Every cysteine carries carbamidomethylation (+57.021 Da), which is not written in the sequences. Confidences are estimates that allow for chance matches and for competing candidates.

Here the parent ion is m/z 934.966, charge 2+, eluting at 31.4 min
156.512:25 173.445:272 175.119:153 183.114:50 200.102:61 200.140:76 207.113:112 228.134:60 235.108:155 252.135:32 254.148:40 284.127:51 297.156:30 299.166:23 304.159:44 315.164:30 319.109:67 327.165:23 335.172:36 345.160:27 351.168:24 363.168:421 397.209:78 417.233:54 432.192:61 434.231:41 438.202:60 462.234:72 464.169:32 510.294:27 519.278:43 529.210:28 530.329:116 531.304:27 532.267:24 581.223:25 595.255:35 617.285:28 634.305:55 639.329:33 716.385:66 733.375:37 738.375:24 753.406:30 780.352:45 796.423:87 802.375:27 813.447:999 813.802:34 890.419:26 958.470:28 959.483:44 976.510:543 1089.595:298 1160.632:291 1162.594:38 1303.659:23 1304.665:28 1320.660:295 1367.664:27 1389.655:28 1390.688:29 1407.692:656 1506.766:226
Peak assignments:
175.119,y1 +R
304.159,y2 +E
530.329,y4 +LI
813.447,y7 +PGE
976.510,y8 +Y
1089.595,y9 +L
1160.632,y10 +A
1320.660,y11 +C
1407.692,y12 +S
1506.766,y13 +V
235.108,b2 +YA
363.168,b3 +Q
462.234,b4 +V
796.423,y7-NH3
959.483,y8-NH3
345.160,b3-H2O
207.113,a2
335.172,a3
200.102,int. AQ
200.140,int. QV-CO
228.134,int. QV
284.127,int. PGE
297.156,int. QVS-H2O
315.164,int. QVS
319.109,int. SCA
397.209,int. PGEL
432.192,int. SCAL
510.294,int. PGELI
Candidate: YAQVSCALYPGELIER [99%]
Modifications: only the fixed ones
Chemical formula: C83H129N21O26S
Matched intensity: 78%
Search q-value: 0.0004
Observed mass: 1867.917 Da
Residues whose order the peaks leave open: Y1-A2, P10-E12

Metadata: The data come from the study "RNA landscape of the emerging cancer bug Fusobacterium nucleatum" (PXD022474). This one is from Fusobacterium nucleatum subsp. nucleatum ATCC 23726. Proteins alkylated, acetone precipitated and trypsin digested; peptides desalted and analysed by nano LC-MS/MS on an Orbitrap Fusion with PicoView ion source. Experimental condition: strain: ATCC 23726. Proteolysis: trypsin. The spectra come from Orbitrap Fusion, and fragmentation was by HCD.